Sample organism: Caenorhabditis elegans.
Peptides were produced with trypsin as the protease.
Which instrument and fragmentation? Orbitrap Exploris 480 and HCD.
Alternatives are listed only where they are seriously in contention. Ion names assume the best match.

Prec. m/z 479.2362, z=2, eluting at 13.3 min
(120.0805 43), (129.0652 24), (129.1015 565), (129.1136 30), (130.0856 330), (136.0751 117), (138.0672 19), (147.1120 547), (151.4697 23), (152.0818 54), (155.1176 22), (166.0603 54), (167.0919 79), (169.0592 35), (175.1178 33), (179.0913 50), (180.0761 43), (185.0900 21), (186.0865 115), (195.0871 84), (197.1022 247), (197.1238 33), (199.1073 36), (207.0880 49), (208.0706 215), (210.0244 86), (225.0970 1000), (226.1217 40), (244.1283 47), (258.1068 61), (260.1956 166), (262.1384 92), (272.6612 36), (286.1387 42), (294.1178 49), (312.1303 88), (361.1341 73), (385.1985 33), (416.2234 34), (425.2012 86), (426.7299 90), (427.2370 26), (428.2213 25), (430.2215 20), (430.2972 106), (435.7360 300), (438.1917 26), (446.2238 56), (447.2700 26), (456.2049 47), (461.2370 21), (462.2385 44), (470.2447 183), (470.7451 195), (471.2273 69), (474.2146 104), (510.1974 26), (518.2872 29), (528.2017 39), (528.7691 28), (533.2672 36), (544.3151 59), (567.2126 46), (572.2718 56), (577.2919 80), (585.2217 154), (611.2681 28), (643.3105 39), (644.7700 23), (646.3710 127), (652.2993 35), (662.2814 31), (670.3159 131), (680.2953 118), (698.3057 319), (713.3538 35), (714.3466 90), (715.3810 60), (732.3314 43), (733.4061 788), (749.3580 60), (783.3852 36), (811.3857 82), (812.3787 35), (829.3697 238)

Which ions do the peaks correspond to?
y1 at 147.1120; y2 at 262.1384; y3 at 425.2012; y4 at 572.2718; y5 at 643.3105; y6 at 714.3466; y7 at 829.3697; b2 at 244.1283; b5 at 533.2672; y1-H2O at 129.1015; y1-NH3 at 130.0856; b2-H2O at 226.1217; b4-NH3^2 at 185.0900; immonium F at 120.0805; immonium Y at 136.0751

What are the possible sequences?
#1 KDAAFYDK	0.99